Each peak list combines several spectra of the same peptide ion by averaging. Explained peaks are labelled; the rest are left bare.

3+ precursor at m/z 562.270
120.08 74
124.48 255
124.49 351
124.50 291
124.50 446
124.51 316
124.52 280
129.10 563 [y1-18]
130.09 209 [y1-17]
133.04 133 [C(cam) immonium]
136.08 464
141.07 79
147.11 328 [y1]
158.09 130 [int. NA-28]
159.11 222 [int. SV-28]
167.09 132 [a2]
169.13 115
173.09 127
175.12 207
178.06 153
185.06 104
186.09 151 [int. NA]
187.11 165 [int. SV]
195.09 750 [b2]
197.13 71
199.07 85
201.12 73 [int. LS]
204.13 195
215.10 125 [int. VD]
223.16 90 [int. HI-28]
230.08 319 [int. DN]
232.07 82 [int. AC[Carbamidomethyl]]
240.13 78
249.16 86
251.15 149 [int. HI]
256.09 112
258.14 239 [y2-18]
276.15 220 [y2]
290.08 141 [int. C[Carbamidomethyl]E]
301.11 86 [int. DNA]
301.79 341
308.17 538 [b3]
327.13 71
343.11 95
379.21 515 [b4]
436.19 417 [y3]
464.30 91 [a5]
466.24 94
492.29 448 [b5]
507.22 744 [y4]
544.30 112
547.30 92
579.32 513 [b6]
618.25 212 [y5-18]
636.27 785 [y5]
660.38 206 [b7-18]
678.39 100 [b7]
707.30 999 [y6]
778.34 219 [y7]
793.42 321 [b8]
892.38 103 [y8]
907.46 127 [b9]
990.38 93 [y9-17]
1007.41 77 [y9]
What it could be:
1. GHIALSVDNAAEAC[Carbamidomethyl]EK, probability 0.99
Theoretical neutral mass: 1683.7886 Da
Explained intensity: 70%
Bonds covered: 14 of 15
Protein match: Lactoylglutathione lyase (gloA, P0AC81)
Residues: 73-88
Order not fixed by the main ion series: G1-H2

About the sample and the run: Material from Escherichia coli was analysed. Fragmentation | HCD.